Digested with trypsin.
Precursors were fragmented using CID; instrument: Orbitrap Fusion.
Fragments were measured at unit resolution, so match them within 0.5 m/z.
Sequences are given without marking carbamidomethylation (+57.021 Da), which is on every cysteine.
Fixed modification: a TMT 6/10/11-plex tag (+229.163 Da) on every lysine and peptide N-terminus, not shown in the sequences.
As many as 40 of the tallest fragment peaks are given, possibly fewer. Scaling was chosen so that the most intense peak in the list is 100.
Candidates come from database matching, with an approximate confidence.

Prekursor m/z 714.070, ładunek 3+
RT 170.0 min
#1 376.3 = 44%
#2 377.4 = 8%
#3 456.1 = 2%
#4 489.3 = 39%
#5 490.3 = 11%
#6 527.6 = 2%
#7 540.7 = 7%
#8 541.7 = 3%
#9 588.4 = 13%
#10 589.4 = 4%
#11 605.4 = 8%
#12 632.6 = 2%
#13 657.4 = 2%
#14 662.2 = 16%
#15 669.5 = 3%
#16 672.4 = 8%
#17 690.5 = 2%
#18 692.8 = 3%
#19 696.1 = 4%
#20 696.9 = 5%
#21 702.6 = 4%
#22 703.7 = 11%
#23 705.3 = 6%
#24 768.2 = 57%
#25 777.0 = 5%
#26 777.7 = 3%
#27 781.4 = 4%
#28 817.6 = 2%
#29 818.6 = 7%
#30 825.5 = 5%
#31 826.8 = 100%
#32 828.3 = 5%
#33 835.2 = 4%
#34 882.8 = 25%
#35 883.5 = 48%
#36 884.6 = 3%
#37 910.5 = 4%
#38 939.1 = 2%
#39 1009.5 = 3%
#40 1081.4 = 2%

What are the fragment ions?
ion	m/z
y1 +K	376.3
y2 +L	489.3
y3 +V	588.4
y5 +TE	818.6
y14(2+)	882.8
b6	910.5
b7 +V	1009.5
b9(2+) +AE	605.4
b10(2+) +L	662.2
b12(2+) +TE	777.0
b13(2+) +V	826.8
b11-H2O(2+)	703.7
b12-H2O(2+)	768.2
y2 isotope	490.3
y3 isotope	589.4

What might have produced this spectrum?
FAEEGFVAELTEVLK
Est. probability: 99%

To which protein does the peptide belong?
Nucleotide exchange factor Fes1 domain-containing protein (PAPYR_10840, A0ABQ8U518), residues 156 to 170.

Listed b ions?
b6, b7, b9, b10, b12 and b13.